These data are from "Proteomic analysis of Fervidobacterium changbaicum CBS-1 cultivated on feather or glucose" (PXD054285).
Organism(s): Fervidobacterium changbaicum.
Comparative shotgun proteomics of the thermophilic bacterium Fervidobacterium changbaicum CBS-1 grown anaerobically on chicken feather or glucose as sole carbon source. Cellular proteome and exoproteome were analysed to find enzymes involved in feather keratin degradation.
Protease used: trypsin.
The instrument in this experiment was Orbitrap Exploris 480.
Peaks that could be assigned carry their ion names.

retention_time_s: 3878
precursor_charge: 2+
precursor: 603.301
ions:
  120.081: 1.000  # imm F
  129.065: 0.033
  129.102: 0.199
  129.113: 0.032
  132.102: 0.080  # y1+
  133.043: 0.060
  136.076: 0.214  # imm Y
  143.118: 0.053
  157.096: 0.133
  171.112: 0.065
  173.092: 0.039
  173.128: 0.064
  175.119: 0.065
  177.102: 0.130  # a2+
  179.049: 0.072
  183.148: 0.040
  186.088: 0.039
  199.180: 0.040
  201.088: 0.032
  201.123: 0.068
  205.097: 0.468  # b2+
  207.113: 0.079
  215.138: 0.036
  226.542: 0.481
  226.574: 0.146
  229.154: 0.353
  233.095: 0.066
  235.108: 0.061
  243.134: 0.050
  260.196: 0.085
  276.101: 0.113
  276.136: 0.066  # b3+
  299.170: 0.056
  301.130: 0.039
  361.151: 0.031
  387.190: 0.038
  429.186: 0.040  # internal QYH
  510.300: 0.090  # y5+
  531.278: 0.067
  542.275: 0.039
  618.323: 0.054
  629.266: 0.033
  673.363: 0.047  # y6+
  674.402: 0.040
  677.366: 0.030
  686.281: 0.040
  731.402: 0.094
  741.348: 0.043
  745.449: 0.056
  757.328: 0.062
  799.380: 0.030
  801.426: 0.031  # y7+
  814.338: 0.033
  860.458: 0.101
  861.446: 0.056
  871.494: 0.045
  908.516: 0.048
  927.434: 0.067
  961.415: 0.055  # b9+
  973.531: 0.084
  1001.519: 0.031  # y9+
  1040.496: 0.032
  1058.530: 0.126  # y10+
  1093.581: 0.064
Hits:
  FGAEQYHAGLL (0.99)
Modifications: none
Molecular formula: C56H80N14O16
Calculated mass: 1204.5877 Da
Species: Fervidobacterium changbaicum
Cleavage: one end was not made by the enzyme
Order not shown by the fragments: H7-G9